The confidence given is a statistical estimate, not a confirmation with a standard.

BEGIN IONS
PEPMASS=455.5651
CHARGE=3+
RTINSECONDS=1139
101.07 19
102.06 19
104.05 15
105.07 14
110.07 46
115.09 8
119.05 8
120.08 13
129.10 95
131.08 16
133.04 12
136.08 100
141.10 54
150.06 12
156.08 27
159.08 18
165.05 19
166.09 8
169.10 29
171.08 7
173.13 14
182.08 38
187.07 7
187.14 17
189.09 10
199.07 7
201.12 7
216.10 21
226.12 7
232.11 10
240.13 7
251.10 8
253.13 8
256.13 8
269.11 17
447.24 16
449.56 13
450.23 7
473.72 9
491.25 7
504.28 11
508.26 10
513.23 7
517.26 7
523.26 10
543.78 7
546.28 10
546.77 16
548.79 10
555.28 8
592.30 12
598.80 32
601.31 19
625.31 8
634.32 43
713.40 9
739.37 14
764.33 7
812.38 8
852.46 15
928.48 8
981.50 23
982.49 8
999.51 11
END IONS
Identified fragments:
| m/z | ion |
|---|---|
| 136.08 | Imm-Y |
| 141.10 | a2 |
| 634.32 | y11(2+) |
| 182.08 | y1 |
| 598.80 | y10(2+) |
| 169.10 | b2 |
| 981.50 | y8 |
| 216.10 | int SQ |
| 101.07 | Imm-Q |
| 102.06 | Imm-E |
| 159.08 | int AS |
| 269.11 | y2 |
| 546.77 | y9-17(2+) |
| 131.08 | int AS-28 |
| 852.46 | y7 |
| 739.37 | y6 |
| 449.56 | precursor-18(3+) |
| 548.79 | b10(2+) |
| 546.28 | y9-18(2+) |
| 251.10 | y2-18 |
| 625.31 | y11-18(2+) |
| 256.13 | b3 |
| 555.28 | y9(2+) |
| 513.23 | b5 |
| 491.25 | y8(2+) |
Best match: PASQEIERGKSY
Chance of being right: 0.99
Formula: C58H93N17O21
Calculated mass: 1363.6732 Da
Intensity explained: 51%
Protein: Aconitate hydratase, mitochondrial (ACO2, Q99798)
Observed mass: 1363.673 Da
Cleavage: one end was not made by the enzyme
Order not shown by the fragments: E7-K10

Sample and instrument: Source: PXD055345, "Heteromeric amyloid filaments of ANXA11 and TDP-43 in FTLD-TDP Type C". Sample source (organism): Homo sapiens. Recorded for this sample: material: prefrontal cortex, sarkosyl-insoluble filament extract; clinical group: FTLD-TDP type C; extract: sarkosyl-insoluble, chymotrypsin digest; fraction: 1. Proteins were digested with chymotrypsin. Instrument used: Q Exactive Plus. Fragmentation used: HCD.